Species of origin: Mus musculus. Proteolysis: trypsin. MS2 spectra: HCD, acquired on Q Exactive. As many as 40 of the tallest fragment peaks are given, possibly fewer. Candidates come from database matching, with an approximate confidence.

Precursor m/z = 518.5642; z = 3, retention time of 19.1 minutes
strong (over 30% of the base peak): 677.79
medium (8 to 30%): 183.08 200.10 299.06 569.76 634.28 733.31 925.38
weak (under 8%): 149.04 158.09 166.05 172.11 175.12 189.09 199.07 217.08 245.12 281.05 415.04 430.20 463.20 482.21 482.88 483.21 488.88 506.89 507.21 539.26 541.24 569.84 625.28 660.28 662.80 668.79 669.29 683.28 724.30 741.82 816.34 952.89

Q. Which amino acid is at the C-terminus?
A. R = arginine.

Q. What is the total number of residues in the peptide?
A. 13 residues.

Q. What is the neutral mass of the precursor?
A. That works out to 1552.671 Da: (m/z − 1.00728) × 3.

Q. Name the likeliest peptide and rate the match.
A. AQSEGRPC[Carbamidomethyl]EYNSR 99%

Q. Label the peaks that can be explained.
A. y1-NH3 158.09, a2 172.11, y1 175.12, b2-NH3 183.08, int(SE-CO) 189.09, int(SE-H2O) 199.07, b2 200.10, int(SE) 217.08, y2-NH3 245.12, int(SEGR) 430.20, y7^2 463.20, y4 539.26, y8^2 541.24, y9^2 569.76, y10-H2O^2 625.28, y10^2 634.28, y11-H2O^2 668.79, y11-H2O^2 iso1 669.29, y11^2 677.79, y12-NH3^2 733.31, y12^2 741.82, y7 925.38

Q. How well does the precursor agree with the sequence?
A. That is an error of +1.2 ppm, since the calculated m/z is 518.5636.

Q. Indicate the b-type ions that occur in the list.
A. b2.

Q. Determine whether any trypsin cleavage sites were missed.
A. No, none.